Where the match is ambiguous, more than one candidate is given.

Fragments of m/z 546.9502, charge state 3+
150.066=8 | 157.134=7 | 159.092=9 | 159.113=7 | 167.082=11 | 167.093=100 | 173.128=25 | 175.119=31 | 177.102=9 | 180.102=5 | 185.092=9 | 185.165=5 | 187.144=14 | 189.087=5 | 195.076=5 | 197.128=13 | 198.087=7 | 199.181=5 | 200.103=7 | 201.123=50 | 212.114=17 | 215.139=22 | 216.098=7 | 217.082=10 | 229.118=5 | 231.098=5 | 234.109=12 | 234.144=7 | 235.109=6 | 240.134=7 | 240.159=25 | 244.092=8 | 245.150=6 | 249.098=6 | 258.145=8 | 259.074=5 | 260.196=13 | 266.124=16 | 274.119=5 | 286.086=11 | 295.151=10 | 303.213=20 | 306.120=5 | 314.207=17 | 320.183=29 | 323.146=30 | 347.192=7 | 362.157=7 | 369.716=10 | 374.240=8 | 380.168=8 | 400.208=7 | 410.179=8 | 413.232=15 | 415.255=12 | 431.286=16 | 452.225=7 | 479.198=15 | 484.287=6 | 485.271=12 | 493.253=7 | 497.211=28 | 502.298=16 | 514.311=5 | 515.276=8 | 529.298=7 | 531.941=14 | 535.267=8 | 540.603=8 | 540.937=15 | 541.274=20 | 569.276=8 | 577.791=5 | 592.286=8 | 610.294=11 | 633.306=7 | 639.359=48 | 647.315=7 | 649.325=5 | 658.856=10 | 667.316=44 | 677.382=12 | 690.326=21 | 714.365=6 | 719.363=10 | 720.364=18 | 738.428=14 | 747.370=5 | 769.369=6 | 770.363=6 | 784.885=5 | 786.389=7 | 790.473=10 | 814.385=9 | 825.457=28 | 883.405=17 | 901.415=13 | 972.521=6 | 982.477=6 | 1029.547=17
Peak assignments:
ion	m/z
a1	167.09
int. SI-CO	173.13
int. QS-H2O	198.09
int. SI	201.12
int. QS	216.10
int. FS	235.11
int. SIG-H2O	240.13
int. SIG	258.15
y2	260.20
int. HQ	266.12
a2	295.15
b2-NH3	306.12
y5^2+	320.18
b2	323.15
y6^2+	369.72
y3	374.24
int. HQN	380.17
b3	410.18
y7^2+	413.23
int. SVHQ	452.23
b4-H2O	479.20
y4-H2O	484.29
y4-NH3	485.27
int. HQNL	493.25
b4	497.21
y4	502.30
y9^2+	515.28
parent-NH3^3+	541.27
b10^2+	569.28
b5-H2O	592.29
b5	610.29
b11^2+	633.31
y5	639.36
y12^2+	658.86
b6	667.32
b12^2+	690.33
y13-NH3^2+	714.37
y6	738.43
a7	786.39
b7	814.39
y7	825.46
b8-H2O	883.41
b8	901.42
y8	972.52
b9-H2O	982.48
y9	1029.55
Leading candidate: H(+57.02)QSSIGFSVHQNLK [70%] / (+57.02)-HQSSIGFSVHQNLK [5%]
Localization is not certain.
Observed mass: 1637.829 Da

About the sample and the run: The sample under study is from Homo sapiens. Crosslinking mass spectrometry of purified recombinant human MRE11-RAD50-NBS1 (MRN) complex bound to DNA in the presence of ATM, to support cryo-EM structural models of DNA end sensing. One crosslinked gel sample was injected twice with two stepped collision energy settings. Sample details: material: purified recombinant MRN complex with ATM and DNA; strain: Expi293F (expression host); treatment: BS3 crosslinking with 80 bp dsDNA, ATP and ATM; extract: in-gel trypsin digest. For digestion, trypsin was used. Instrument used: Orbitrap Exploris 480. The peak lists were processed by MaxQuant, which moves fragments of known charge to their 1+ m/z.